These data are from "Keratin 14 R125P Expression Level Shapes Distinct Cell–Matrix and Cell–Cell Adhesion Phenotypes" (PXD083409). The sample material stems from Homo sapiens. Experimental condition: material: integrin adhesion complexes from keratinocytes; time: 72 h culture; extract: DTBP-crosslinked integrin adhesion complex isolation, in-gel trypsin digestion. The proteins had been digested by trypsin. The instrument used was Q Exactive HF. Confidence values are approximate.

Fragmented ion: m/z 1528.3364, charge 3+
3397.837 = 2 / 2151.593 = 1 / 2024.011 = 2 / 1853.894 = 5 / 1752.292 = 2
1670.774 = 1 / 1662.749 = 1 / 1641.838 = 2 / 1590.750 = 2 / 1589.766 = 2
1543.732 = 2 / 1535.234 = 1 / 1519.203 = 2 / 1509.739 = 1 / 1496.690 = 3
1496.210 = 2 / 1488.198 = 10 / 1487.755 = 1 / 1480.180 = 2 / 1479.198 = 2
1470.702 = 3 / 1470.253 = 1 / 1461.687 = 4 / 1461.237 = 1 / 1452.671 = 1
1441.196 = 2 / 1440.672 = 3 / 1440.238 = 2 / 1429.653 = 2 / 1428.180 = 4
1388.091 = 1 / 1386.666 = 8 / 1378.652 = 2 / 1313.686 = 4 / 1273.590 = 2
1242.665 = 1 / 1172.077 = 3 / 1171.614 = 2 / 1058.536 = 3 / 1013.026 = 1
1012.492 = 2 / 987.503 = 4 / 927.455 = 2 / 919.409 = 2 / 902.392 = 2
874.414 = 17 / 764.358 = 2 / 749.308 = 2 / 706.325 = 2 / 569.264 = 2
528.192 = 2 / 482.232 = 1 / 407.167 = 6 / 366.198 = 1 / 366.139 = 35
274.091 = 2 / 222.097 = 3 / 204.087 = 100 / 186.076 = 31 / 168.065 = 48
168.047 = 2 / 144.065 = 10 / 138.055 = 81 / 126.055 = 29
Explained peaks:
482.232	y4
569.264	y5
706.325	y6
874.414	y8
987.503	y9
1058.536	y10
1171.614	y11
1242.665	y12
1313.686	y13
1641.838	y16
1853.894	y18
927.455	y18++
2024.011	y20
1172.077	y23++
749.308	b7
919.409	b9
902.392	b9-NH3
138.055	HexNAc fragment oxonium
144.065	HexNAc fragment oxonium
168.065	HexNAc-2H2O oxonium
186.076	HexNAc-H2O oxonium
204.087	HexNAc oxonium
366.139	HexHexNAc oxonium
528.192	Hex2HexNAc oxonium
1386.666	Y0++
1488.198	Y1++
1589.766	Y2++
1662.749	Y2+Fuc++
1670.774	Y3++
Peptide call: NISDGFDGIPDNVDAALALPAHSYSGR, glycosylated (about 1810 Da of glycan, composition uncertain), taking the precursor as the M+1 isotope peak
Confidence in the match: 90%
Measured neutral mass: 4581.987 Da